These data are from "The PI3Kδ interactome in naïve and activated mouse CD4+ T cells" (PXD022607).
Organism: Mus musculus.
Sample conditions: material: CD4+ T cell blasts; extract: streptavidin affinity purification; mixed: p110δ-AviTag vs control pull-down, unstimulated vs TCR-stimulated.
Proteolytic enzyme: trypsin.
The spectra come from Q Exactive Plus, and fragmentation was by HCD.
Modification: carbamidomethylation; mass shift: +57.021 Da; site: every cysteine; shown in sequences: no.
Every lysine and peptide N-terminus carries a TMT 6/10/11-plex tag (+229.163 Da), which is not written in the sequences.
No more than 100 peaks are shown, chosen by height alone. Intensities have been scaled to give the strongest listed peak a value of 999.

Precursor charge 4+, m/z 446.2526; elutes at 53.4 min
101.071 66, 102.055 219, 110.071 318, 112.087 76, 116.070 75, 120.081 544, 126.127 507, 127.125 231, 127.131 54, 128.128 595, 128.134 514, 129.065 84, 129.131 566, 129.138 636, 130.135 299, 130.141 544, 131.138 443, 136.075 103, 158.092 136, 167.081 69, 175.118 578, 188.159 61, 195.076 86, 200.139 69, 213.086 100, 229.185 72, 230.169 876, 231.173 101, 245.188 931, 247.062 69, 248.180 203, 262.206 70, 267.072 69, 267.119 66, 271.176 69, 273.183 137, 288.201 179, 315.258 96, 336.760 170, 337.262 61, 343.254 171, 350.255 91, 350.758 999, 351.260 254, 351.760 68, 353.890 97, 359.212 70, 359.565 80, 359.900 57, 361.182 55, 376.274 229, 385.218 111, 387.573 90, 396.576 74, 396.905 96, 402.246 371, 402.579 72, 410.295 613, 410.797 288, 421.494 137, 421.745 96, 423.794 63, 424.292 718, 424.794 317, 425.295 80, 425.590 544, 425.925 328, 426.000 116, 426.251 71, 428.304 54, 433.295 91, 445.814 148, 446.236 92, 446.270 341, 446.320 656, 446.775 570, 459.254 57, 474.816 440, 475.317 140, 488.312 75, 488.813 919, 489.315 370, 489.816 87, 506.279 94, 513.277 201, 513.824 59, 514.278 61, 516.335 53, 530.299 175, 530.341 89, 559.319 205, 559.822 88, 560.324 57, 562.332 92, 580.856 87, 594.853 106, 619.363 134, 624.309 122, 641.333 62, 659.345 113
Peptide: IKFEM[+15.9949]EQNLR (0.99)
Modifications: oxidation on M5
Theoretical neutral mass: 1780.9911 Da
Mass error: -5.5 ppm
Matched intensity: 56%
Backbone bonds with an ion: 9 of 9
Precursor neutral mass: 1780.981 Da
Residues whose order the peaks leave open: none
Interpreted peaks:
y1	175.118
y2	288.201
y3	402.246
y4	530.299
y5	659.345
b1	343.254
b2²⁺	350.758
b3²⁺	424.292
b4²⁺	488.813
b5²⁺	562.332
y1-NH3	158.092
y2-NH3	271.176
y3-NH3	385.218
y4-NH3	513.277
y5-H2O	641.333
a1	315.258
immonium Q	101.071
immonium E	102.055
immonium R-NH3	112.087
immonium F	120.081
cleaved tag	230.169
reporter ion	126.127
reporter ion	127.125
reporter ion	127.131
reporter ion	128.128
reporter ion	128.134
reporter ion	129.131
reporter ion	129.138
reporter ion	130.135
reporter ion	130.141
reporter ion	131.138
cleaved tag isotope	231.173
b2²⁺ isotope	351.260
b2²⁺ 2nd isotope	351.760
b3²⁺ isotope	424.794
b3²⁺ 2nd isotope	425.295
b4²⁺ isotope	489.315
b4²⁺ 2nd isotope	489.816
y4-NH3 isotope	514.278